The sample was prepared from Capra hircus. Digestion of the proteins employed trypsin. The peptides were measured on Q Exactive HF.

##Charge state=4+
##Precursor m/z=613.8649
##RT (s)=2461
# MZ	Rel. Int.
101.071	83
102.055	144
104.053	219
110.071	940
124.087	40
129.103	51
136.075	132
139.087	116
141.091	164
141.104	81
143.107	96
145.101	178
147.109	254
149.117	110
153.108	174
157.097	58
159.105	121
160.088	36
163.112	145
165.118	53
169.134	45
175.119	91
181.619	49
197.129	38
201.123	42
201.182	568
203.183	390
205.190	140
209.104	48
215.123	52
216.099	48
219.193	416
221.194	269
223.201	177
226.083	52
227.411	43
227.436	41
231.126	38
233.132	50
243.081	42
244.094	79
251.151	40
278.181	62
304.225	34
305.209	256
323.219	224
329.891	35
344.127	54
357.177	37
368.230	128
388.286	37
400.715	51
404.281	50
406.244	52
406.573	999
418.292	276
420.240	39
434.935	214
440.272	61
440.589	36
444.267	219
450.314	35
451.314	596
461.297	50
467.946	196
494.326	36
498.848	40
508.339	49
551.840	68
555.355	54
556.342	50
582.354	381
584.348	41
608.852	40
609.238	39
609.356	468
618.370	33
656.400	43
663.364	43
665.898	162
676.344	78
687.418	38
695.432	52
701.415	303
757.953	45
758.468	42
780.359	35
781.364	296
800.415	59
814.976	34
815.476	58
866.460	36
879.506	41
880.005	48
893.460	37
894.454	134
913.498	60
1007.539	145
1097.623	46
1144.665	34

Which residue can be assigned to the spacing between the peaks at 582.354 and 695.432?
A difference of 113.078 is observed; it matches leucine or isoleucine (L/I), residue mass 113.084.

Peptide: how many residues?
13 residues long.

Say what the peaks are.
imm(E) 102.06 | imm(M) 104.05 | imm(H) 110.07 | b2++ 278.18 | cleaved tag 305.21 | b3+++ 329.89 | int. INE 357.18 | b4+++ 368.23 | b5+++ 406.57 | b1 418.29 | b6+++ 444.27 | y1 451.31 | b7+++ 467.95 | b3++ 494.33 | b4++ 551.84 | b2 555.36 | y2 582.35 | b5++ 609.36 | y8++ 618.37 | b6++ 665.90 | y3 695.43 | b7++ 701.42 | b8++ 757.95 | int. HK[+304.2054]N[+0.9840]D 800.42 | b9++ 814.98 | b9++ isotope 815.48 | b10++ 879.51 | b10++ isotope 880.01

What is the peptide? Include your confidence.
[+304.2054]-LHK[+304.2054]N[+0.9840]DIAINELMK[+304.2054] 98%

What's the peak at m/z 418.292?
The peak at m/z 418.292 belongs to b1, i.e. the first residue (L), charge 1+.

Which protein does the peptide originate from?
26S proteasome non-ATPase regulatory subunit 7 (A0A8C2S3S5), residues 101 to 113; number of other genes with the same peptide: 2.

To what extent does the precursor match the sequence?
Against the calculated m/z of 613.8645, the error is +0.7 ppm.